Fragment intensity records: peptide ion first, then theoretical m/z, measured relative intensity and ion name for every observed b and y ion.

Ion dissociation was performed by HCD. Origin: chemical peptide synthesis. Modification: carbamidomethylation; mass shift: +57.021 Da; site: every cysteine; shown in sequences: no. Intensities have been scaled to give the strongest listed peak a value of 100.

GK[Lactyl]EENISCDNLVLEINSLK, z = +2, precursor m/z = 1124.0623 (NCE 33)
147.113 | 16 y1
258.145 | 100 b2
260.197 | 25 y2
347.229 | 23 y3
387.187 | 56 b3
461.272 | 62 y4
574.356 | 55 y5
703.398 | 67 y6
743.357 | 17 b6
816.483 | 83 y7
915.551 | 51 y8
1028.635 | 23 y9
1142.678 | 25 y10
1257.705 | 31 y11
1617.852 | 34 y14

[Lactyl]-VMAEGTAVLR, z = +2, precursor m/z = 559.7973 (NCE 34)
172.097 | 3 b1
175.119 | 100 y1
288.203 | 4 y2
303.137 | 18 b2
373.214 | 3 y7^2
374.174 | 7 b3
387.271 | 3 y3
559.356 | 9 y5
616.378 | 22 y6
745.420 | 26 y7
816.457 | 29 y8
947.498 | 6 y9

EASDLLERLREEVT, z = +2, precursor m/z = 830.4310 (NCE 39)
120.066 | 14 y1
201.087 | 44 b2
219.134 | 8 y2
288.119 | 6 b3
403.146 | 30 b4
451.756 | 23 y7^2
516.230 | 11 b5
572.820 | 7 y9^2
592.325 | 24 b10^2
629.362 | 100 y10^2
633.320 | 13 y5
656.846 | 19 b11^2
686.875 | 7 y11^2
721.368 | 61 b12^2
746.404 | 20 y6
765.910 | 19 y13^2
770.902 | 25 b13^2
902.505 | 3 y7
914.458 | 10 b8
1027.542 | 5 b9
1312.686 | 2 b11

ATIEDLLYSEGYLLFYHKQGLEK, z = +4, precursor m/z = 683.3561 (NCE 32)
147.113 | 11 y1
173.092 | 17 b2
276.155 | 7 y2
415.219 | 8 b4
420.240 | 5 y7^2
446.261 | 11 y4
501.772 | 6 y8^2
530.246 | 13 b5
574.320 | 14 y5
575.306 | 20 y9^2
631.848 | 32 y10^2
643.330 | 28 b6
688.390 | 31 y11^2
702.414 | 13 y6
756.414 | 20 b7
769.922 | 15 y12^2
798.433 | 98 y13^2
839.473 | 20 y7
862.954 | 31 y14^2
906.470 | 100 y15^2
988.002 | 59 y16^2
1002.537 | 28 y8
1044.544 | 13 y17^2
1149.605 | 33 y9
1158.599 | 4 y19^2
1223.120 | 4 y20^2
1262.689 | 17 y10
1375.773 | 4 y11

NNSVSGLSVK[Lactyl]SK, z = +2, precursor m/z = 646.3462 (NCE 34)
147.113 | 10 y1
229.093 | 48 b2
234.145 | 11 y2
316.125 | 18 b3
434.261 | 38 y3
533.329 | 14 y4
620.361 | 28 y5
733.445 | 8 y6
790.467 | 32 y7
877.499 | 100 y8
976.567 | 26 y9
1063.599 | 25 y10

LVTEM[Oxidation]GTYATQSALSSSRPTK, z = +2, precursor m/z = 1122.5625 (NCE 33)
213.160 | 34 b2
314.207 | 14 b3
345.213 | 18 y3
588.346 | 12 y5
675.378 | 30 y6
762.410 | 45 y7
875.495 | 43 y8
946.532 | 36 y9
1033.564 | 74 y10
1161.622 | 50 y11
1262.670 | 83 y12
1333.707 | 100 y13
1496.770 | 42 y14
1597.818 | 19 y15
1654.839 | 40 y16

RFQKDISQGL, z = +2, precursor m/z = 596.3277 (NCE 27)
132.102 | 16 y1
189.123 | 17 y2
317.182 | 37 y3
404.214 | 40 y4
432.235 | 34 b3
502.270 | 100 b8^2
530.780 | 37 b9^2
560.330 | 34 b4
675.357 | 72 b5
788.441 | 98 b6
875.473 | 62 b7